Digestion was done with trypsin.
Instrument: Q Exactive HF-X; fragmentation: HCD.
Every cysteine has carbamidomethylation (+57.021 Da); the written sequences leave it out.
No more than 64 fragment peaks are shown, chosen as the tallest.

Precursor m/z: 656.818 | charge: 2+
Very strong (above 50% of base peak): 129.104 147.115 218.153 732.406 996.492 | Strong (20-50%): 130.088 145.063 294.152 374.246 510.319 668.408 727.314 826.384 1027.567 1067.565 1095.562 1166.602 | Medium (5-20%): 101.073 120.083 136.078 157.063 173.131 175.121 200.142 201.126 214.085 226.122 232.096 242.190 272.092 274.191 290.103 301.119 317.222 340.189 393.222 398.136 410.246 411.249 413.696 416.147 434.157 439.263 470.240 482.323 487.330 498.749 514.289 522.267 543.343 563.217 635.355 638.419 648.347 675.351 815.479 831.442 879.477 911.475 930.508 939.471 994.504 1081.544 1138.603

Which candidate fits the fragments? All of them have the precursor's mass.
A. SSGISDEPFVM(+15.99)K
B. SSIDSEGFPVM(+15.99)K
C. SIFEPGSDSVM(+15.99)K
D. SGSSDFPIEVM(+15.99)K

The answer is SGSSDFPIEVM(+15.99)K, option D.

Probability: 0.99
Fragment assignments: 147.115: y(1)+ | 294.152: y(2)+ | 393.222: y(3)+ | 522.267: y(4)+ | 635.355: y(5)+ | 732.406: y(6)+ | 879.477: y(7)+ | 994.504: y(8)+ | 1081.544: y(9)+ | 145.063: b(2)+ | 232.096: b(3)+ | 434.157: b(5)+ | 129.104: y(1)-H2O+ | 130.088: y(1)-NH3+ | 668.408: y(6)-CH4SO+ | 815.479: y(7)-CH4SO+ | 930.508: y(8)-CH4SO+ | 214.085: b(3)-H2O+ | 301.119: b(4)-H2O+ | 416.147: b(5)-H2O+ | 563.217: b(6)-H2O+ | 272.092: internal SSD-H2O | 290.103: internal SSD | 340.189: internal PIE | 439.263: internal PIEV | 120.083: imm F
Likely interfering peptide: RDYYEVLGVAK, charge 2, m/z 656.86; its peaks: 218.153: y(2)+ | 317.222: y(3)+ | 374.246: y(4)+ | 487.330: y(5)+ | 727.314: b(5)+ | 826.384: b(6)+ | 939.471: b(7)+ | 996.492: b(8)+ | 1095.562: b(9)+ | 1166.602: b(10)+